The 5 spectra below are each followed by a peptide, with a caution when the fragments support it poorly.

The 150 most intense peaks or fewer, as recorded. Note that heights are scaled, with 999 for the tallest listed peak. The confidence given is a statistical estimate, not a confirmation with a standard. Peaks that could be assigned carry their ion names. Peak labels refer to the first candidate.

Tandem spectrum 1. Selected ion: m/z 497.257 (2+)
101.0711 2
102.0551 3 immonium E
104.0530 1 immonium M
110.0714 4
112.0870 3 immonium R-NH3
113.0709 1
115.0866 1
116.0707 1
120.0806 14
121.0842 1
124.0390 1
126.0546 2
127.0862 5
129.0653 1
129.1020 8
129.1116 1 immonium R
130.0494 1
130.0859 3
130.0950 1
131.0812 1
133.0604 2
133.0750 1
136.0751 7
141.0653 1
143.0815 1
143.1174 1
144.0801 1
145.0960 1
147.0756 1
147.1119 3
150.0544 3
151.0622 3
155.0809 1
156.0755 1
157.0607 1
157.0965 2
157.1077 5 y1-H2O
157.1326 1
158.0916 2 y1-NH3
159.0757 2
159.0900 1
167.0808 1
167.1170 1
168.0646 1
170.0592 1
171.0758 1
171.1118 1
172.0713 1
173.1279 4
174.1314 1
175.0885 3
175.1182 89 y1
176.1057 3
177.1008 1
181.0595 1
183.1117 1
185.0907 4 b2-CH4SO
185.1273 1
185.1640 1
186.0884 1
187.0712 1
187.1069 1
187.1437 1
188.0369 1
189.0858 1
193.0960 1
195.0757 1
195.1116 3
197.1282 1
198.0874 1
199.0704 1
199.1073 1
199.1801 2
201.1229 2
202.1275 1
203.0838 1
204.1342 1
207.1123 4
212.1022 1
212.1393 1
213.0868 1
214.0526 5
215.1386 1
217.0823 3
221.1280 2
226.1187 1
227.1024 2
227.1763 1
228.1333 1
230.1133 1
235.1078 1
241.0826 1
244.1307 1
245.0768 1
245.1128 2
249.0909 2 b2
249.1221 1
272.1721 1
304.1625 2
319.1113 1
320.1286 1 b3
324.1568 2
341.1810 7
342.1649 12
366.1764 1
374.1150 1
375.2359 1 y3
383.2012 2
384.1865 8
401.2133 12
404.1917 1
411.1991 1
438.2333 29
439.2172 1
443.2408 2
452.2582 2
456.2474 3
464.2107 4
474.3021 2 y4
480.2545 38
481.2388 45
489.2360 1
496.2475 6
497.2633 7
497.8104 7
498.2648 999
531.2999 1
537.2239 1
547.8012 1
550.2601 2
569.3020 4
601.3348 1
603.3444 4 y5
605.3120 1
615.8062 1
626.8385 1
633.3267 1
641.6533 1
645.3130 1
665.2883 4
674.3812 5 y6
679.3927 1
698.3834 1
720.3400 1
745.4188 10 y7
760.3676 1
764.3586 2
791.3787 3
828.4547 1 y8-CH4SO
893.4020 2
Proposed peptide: TM[+15.9949]AAEVLSR (almost certain, 99%)
Intensity explained: 9%

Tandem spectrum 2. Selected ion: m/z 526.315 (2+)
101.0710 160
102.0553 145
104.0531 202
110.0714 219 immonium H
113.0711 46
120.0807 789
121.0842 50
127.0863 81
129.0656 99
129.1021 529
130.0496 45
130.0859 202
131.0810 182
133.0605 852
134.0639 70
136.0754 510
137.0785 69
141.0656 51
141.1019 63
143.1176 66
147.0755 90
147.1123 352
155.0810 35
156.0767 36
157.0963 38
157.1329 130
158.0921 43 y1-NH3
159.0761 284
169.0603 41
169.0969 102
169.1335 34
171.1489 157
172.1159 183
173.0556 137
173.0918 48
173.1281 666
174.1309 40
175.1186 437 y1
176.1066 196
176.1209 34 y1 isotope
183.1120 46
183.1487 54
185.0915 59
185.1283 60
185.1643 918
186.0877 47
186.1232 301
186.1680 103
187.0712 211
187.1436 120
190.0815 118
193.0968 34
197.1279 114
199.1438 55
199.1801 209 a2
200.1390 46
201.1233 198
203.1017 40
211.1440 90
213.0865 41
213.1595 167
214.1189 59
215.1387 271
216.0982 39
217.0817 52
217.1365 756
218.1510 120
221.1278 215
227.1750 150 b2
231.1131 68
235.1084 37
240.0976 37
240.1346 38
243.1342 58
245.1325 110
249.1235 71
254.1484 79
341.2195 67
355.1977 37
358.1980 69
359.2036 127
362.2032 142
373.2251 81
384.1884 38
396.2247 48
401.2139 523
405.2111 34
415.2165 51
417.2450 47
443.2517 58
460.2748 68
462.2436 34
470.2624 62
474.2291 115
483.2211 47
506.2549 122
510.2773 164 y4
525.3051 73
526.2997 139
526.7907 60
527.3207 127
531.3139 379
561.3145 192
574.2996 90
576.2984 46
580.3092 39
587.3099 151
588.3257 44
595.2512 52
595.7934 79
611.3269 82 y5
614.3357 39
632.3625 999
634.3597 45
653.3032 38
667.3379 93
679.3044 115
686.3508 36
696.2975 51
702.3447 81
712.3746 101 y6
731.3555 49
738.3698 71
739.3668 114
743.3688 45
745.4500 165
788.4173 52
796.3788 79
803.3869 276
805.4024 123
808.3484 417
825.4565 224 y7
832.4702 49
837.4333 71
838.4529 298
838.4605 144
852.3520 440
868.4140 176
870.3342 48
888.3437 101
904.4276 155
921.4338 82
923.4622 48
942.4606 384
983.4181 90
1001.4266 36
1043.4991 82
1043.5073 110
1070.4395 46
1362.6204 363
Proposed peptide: LLLTTPTHR (highly likely, 90%)
Intensity explained: 8%

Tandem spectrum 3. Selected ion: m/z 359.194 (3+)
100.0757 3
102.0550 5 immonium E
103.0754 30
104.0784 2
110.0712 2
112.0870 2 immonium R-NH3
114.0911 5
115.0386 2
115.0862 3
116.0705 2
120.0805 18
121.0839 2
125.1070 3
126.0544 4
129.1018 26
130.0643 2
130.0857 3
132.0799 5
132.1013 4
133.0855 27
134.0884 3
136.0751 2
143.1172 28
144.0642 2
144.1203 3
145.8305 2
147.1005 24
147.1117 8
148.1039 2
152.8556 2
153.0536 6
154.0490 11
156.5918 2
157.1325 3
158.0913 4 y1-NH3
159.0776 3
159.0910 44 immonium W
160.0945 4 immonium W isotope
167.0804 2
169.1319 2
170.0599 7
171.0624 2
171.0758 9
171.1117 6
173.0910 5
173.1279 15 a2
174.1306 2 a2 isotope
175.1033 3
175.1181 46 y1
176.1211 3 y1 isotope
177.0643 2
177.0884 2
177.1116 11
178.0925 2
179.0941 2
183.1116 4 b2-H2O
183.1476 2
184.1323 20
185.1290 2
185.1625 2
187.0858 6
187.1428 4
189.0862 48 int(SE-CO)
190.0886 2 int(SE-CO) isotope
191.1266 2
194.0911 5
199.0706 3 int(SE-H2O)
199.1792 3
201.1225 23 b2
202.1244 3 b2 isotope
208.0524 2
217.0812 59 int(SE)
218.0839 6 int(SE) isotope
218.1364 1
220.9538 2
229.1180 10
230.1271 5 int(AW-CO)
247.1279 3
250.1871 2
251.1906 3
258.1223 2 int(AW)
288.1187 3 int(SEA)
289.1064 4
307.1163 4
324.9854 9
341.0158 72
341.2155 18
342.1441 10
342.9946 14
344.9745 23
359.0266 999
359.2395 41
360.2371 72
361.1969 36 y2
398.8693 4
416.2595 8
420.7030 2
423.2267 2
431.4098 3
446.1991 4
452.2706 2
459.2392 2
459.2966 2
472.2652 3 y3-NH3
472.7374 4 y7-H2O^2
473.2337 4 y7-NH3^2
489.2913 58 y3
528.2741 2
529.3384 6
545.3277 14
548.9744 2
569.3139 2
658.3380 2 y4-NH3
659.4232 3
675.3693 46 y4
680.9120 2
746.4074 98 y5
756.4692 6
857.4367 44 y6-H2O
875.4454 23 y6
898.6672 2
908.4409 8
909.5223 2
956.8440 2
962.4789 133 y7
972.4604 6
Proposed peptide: LSEAWKWR (almost certain, 99%)
Intensity explained: 30%

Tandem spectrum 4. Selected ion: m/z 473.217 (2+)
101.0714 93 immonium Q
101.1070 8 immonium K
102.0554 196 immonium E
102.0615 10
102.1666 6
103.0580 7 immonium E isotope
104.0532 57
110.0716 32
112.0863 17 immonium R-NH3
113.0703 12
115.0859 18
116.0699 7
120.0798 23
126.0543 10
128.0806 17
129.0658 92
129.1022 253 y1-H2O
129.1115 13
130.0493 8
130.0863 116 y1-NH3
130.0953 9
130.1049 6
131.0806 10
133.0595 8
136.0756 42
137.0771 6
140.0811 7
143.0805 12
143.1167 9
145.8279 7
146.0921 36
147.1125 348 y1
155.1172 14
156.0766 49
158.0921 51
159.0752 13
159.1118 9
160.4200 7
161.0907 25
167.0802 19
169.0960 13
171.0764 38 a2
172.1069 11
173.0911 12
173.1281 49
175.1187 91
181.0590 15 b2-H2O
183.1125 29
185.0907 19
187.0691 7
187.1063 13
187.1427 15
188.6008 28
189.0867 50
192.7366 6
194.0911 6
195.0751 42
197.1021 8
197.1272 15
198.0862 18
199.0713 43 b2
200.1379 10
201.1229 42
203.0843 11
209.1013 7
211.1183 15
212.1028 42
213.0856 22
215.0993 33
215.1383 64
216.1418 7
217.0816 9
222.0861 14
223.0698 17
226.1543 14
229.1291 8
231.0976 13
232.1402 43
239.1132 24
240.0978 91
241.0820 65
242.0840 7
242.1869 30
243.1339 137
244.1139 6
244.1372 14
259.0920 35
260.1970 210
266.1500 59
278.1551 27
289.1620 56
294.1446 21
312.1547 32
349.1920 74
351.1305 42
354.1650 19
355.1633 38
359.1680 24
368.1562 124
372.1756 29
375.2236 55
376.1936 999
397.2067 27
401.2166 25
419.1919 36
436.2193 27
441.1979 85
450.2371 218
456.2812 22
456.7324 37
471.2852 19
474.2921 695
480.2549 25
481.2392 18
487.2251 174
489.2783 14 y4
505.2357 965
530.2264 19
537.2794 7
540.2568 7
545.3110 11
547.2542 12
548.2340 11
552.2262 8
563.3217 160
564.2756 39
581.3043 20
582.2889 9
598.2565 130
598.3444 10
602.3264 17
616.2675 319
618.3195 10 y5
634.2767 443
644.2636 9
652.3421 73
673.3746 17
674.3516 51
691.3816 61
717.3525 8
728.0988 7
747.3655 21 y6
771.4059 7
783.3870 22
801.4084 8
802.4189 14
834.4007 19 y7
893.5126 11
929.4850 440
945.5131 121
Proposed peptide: [-17.0265]-QSEEDARK (about even, 60%)

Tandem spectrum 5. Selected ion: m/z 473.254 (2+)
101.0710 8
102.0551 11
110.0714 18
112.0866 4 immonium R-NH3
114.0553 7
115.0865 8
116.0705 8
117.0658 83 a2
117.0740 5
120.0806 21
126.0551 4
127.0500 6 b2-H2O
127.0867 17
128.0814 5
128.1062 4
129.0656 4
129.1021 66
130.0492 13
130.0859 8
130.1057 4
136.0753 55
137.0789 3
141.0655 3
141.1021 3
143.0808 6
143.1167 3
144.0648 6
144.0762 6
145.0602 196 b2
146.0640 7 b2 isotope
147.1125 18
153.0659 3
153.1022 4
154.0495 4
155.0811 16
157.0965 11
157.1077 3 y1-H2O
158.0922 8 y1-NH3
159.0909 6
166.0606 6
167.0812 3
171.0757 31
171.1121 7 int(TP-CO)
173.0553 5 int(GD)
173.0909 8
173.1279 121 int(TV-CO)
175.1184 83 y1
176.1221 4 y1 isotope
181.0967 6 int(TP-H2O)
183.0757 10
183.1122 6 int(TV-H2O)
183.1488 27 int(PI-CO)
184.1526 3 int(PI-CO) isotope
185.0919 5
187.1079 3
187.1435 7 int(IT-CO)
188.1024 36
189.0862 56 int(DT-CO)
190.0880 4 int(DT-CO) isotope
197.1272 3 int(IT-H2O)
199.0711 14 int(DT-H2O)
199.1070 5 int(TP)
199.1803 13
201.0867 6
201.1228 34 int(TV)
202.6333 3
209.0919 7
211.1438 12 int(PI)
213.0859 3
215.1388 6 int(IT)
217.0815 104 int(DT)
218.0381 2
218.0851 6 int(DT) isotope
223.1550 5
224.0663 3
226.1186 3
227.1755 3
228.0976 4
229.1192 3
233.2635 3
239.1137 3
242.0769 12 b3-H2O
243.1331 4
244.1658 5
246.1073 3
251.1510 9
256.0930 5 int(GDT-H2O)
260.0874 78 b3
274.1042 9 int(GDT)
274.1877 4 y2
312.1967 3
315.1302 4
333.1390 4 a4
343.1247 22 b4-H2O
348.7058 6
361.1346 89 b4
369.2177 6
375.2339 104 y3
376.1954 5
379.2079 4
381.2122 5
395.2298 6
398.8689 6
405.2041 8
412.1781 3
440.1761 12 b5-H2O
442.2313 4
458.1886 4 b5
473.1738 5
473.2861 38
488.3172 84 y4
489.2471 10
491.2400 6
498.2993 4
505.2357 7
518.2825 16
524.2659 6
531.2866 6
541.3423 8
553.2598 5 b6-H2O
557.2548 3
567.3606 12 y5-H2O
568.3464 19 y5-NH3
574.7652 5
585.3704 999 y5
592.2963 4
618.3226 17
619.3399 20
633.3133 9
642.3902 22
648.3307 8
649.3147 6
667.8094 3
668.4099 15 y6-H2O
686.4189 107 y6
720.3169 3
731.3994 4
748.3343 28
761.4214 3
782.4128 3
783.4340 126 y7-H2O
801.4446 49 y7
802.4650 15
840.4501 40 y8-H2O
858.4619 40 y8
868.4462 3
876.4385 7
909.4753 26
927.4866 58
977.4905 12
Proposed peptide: SGDTPITVR (almost certain, 99%)
Intensity explained: 73%

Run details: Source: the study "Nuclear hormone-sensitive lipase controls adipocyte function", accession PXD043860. The sample derives from Homo sapiens. S-trap trypsin digestion overnight; nanoLC-MS/MS on UltiMate 3000 with C18 column, 60 min gradient; Q Exactive Plus data-dependent acquisition, top 10 HCD, Orbitrap MS1 70000 and MS2 17500 resolution. Proteins were cut into peptides with trypsin. These are deconvoluted peaks, so an ion of higher charge, the precursor included, can appear at its 1+ m/z.